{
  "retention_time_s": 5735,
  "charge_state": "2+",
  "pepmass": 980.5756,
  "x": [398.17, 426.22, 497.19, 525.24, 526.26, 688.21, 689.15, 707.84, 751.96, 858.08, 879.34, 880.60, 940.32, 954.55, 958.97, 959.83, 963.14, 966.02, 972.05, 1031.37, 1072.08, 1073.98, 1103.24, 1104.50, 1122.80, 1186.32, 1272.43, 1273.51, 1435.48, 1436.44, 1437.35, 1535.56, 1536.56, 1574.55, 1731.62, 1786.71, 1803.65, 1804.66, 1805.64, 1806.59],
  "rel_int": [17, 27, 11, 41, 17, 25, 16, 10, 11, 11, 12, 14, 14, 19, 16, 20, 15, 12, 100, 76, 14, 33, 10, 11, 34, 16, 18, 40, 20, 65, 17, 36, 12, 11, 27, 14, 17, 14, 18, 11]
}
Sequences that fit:
1. [+229.1629]-PVVYSNTIQSLAAIVR (prob. 0.70)
Precursor neutral mass: 1959.137 Da
Fragment annotation:
b3 525.24
b2 426.22
b4 688.21
y13 1435.48
y12 1272.43
a2 398.17
b3 iso1 526.26
a3 497.19
b8 1103.24

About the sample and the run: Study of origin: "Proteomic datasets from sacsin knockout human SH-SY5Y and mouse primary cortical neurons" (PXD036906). The sample originates from Mus musculus. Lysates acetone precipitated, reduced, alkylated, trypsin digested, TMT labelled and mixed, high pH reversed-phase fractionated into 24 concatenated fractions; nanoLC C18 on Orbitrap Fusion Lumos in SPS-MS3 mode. Protease for the digest: trypsin. Fragmentation | CID. Fragment m/z values are accurate only to about 0.5.